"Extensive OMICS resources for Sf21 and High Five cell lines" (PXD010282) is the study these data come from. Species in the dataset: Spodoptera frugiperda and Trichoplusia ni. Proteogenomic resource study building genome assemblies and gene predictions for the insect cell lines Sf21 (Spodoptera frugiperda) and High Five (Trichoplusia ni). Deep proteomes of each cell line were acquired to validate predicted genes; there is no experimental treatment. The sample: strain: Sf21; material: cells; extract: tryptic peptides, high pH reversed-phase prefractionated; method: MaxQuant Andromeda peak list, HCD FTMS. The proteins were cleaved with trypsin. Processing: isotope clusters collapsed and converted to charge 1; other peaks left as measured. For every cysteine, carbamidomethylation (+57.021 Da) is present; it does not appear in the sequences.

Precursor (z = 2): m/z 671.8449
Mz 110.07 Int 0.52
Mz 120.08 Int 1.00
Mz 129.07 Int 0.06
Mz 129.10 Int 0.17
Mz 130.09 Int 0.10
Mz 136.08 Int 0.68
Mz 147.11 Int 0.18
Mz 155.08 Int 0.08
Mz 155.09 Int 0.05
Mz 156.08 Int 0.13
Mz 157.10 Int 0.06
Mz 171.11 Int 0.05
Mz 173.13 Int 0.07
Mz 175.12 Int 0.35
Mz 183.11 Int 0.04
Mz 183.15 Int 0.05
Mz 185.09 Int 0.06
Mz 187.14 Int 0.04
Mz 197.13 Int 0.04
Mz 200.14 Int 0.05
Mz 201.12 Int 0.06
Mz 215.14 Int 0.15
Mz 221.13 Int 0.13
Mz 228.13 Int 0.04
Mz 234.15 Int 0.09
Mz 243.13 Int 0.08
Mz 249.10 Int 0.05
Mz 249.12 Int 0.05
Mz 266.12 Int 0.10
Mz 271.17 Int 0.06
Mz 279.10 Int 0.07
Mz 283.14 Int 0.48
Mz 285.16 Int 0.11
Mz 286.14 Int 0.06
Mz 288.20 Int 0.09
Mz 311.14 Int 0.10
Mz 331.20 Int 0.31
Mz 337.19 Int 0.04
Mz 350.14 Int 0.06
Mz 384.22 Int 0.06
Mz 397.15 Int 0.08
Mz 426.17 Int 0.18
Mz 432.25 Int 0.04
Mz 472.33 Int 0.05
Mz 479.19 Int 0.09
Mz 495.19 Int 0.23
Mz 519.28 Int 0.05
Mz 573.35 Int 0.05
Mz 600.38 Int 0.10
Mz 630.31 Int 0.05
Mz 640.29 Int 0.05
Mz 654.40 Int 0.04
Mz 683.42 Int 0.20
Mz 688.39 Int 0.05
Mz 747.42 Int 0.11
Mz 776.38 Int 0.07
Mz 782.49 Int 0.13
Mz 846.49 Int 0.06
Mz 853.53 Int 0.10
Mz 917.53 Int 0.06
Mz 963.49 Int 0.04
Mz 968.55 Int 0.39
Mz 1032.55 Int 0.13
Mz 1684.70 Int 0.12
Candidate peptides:
1) FYDAVM[Oxidation]QAILR, probability 0.99
Modifications: oxidation on M6; Formula: C61H95N15O17S; Calculated mass: 1341.6751 Da; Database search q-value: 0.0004; Precursor neutral mass: 1341.675 Da; Residues whose order the peaks leave open: F1-Y2, A8-I9
Matched peaks: immonium F 120.08, immonium Y 136.08, internal-AV 171.11, y1 175.12, y2-17 271.17, internal-YD 279.10, a2 283.14, internal-DAV 286.14, y2 288.20, b2 311.14, internal-YDA 350.14, b3 426.17, y4 472.33, b4-18 479.19, y5 600.38, y6-64 683.42, y6 747.42, y7-64 782.49, y7 846.49, y8-64 853.53, y8 917.53, y9-64 968.55, y9 1032.55